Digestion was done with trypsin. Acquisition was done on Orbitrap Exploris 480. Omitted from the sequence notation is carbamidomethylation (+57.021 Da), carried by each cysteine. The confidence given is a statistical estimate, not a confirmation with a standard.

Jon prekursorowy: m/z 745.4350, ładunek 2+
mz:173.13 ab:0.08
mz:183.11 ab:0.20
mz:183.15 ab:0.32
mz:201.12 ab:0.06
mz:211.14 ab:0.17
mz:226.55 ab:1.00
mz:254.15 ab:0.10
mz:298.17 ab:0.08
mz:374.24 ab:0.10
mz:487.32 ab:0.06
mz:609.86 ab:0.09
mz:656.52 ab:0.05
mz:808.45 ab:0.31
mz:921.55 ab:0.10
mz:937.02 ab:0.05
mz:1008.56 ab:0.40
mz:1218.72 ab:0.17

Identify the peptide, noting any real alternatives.
LSAPISLGTYLNLK 99%

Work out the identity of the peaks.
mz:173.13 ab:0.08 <a2>
mz:183.11 ab:0.20 <b2-H2O>
mz:183.15 ab:0.32 <internal PI-CO>
mz:201.12 ab:0.06 <b2>
mz:211.14 ab:0.17 <internal PI>
mz:226.55 ab:1.00 <?>
mz:254.15 ab:0.10 <b3-H2O>
mz:298.17 ab:0.08 <internal PIS>
mz:374.24 ab:0.10 <y3>
mz:487.32 ab:0.06 <y4>
mz:609.86 ab:0.09 <y11++>
mz:656.52 ab:0.05 <?>
mz:808.45 ab:0.31 <y7>
mz:921.55 ab:0.10 <y8>
mz:937.02 ab:0.05 <?>
mz:1008.56 ab:0.40 <y9>
mz:1218.72 ab:0.17 <y11>

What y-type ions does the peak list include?
y3, y4, y7, y8, y9 and y11.

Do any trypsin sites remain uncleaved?
None were missed.

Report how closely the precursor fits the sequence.
That is an error of +0.2 ppm, since the calculated m/z is 745.4349.

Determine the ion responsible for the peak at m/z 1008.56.
The ion at m/z 1008.56 is y9, corresponding to the last 9 residues (SLGTYLNLK), charge 1+.